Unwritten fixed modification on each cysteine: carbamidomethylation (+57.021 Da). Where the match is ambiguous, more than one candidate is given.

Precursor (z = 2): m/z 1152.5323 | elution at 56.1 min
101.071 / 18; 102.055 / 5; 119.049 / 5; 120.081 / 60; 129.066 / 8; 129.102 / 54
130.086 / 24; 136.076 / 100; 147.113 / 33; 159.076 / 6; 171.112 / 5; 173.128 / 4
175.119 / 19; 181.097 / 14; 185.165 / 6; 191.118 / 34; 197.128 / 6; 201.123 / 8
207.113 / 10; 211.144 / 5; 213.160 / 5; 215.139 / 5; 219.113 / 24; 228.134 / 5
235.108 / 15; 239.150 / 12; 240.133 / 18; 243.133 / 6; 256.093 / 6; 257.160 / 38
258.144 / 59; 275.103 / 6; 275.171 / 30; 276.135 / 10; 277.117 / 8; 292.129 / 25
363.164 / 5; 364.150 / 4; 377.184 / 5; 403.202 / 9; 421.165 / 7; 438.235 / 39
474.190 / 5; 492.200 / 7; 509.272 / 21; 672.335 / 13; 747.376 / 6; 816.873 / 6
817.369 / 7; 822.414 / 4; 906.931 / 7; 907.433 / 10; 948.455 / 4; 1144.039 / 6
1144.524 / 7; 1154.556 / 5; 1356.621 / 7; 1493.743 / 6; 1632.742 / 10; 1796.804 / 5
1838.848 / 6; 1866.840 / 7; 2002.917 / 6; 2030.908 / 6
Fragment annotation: 147.113 y1, 275.171 y2, 438.235 y3, 509.272 y4, 672.335 y5, 948.455 y7, 1493.743 y11, 747.376 y11^2, 906.931 y14^2, 219.113 b2, 276.135 b3, 377.184 b4, 1356.621 b12, 1632.742 b14, 816.873 b14^2, 1866.840 b16, 129.102 y1-H2O, 130.086 y1-NH3, 257.160 y2-H2O, 258.144 y2-NH3, 191.118 a2, 1838.848 a16, 159.076 int. GT, 207.113 int. YA-CO, 215.139 int. LE-CO, 235.108 int. YA, 243.133 int. LE, 277.117 int. EF, 292.129 int. YQ, 363.164 int. AYQ, 364.150 int. TDF, 101.071 imm(Q), 102.055 imm(E), 120.081 imm(F), 136.076 imm(Y), 817.369 b14^2 13C, 907.433 y14^2 13C
Suggested sequence: AFGTDFGDFRLEFEYAYQK
Probability correct: 0.99
Mods: none
Molecular formula: C109H146N24O32
Monoisotopic mass: 2303.0535 Da
Explained intensity: 79%
Observed mass: 2303.050 Da

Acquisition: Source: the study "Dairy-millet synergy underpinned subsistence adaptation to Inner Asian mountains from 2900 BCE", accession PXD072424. Recorded for this sample: organism: Homo sapiens; material: dental calculus; extract: EDTA demineralization, FASP tryptic digest. Protein digestion was performed with trypsin. Recorded on Q Exactive HF.